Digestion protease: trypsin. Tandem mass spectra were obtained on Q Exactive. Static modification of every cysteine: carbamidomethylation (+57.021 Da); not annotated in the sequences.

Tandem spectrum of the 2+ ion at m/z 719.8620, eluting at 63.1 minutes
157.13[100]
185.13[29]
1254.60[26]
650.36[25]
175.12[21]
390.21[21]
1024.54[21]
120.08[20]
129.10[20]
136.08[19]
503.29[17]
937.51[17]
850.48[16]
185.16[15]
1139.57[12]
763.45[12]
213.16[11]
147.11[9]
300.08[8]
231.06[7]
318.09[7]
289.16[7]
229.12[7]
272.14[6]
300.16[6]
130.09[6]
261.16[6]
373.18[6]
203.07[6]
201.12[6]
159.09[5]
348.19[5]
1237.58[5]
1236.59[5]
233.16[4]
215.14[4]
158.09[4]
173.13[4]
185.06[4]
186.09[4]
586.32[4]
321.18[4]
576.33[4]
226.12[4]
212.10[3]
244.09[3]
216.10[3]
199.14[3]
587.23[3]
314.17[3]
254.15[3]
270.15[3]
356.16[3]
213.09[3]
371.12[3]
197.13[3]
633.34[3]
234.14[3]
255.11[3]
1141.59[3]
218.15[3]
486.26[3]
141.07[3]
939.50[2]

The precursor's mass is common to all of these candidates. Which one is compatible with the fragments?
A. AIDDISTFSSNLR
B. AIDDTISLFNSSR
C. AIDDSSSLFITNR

C (AIDDSSSLFITNR). The counts of b and y ions that match are 6 for A, 6 for B and 13 for C.

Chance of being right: 99%
Peak identities:
- 120.08: immonium F
- 157.13: a2+
- 158.09: y1-NH3+
- 173.13: int SL-CO
- 175.12: y1+
- 185.06: int DS-H2O
- 185.13: b2+
- 197.13: int IT-H2O
- 201.12: int SL
- 203.07: int DS
- 215.14: int IT
- 216.10: int TN
- 229.12: int ID
- 231.06: int DD
- 233.16: int LF-CO
- 261.16: int LF
- 272.14: y2-NH3+
- 289.16: y2+
- 300.08: int DDS-H2O
- 300.16: b3+
- 318.09: int DDS
- 348.19: int SLF
- 373.18: y3-NH3+
- 390.21: y3+
- 486.26: y4-NH3+
- 503.29: y4+
- 633.34: y5-NH3+
- 650.36: y5+
- 763.45: y6+
- 850.48: y7+
- 937.51: y8+
- 1024.54: y9+
- 1139.57: y10+
- 1236.59: y11-H2O+
- 1237.58: y11-H2O+ isotope
- 1254.60: y11+